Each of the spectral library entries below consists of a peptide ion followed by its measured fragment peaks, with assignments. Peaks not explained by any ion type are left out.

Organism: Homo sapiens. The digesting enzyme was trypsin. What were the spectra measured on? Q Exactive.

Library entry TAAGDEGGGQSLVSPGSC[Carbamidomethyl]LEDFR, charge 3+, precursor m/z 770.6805
```text
173.092 (0.01) b2
175.119 (0.01) y1
322.187 (0.10) y2
527.210 (0.01) b6-18
540.741 (0.13) y9^2+
584.257 (0.03) y10^2+
679.339 (0.04) y5
913.363 (0.19) b11-18
926.405 (0.07) y7
931.375 (0.10) b11
983.423 (0.32) y8
1080.475 (1.00) y9
1167.512 (0.65) y10
1266.569 (0.22) y11
```
Match probability: 99%

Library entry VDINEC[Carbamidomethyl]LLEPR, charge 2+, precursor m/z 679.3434
```text
175.120 (0.02) y1
187.108 (0.01) a2
215.103 (0.04) b2
228.135 (0.03) internal IN
244.093 (0.02) internal NE
255.145 (0.01) y2-17
272.172 (0.21) y2
343.162 (0.01) internal DIN
357.177 (0.01) internal INE
401.214 (0.06) y3
514.300 (0.12) y4
627.381 (0.11) y5
787.416 (0.55) y6
916.456 (0.54) y7
1030.502 (1.00) y8
1143.586 (0.31) y9
1258.606 (0.22) y10
```
Match probability: 99%

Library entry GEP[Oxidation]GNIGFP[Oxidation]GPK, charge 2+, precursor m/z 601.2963
```text
143.082 (0.02) internal P[Oxidation]G-28
159.076 (0.03) a2
171.076 (0.04) internal P[Oxidation]G
187.072 (0.02) b2
226.155 (0.01) y2-18
244.165 (0.03) y2
285.120 (0.16) internal P[Oxidation]GN
301.187 (0.02) y3
396.225 (0.02) y4-18
398.204 (0.05) internal P[Oxidation]GNI
414.235 (0.46) y4
499.751 (0.17) y10-17^2+
508.264 (0.39) y10^2+
561.303 (0.10) y5
618.325 (1.00) y6
731.410 (0.36) y7
845.450 (0.45) y8
902.473 (0.61) y9
1015.521 (0.83) y10
```
Match probability: 90%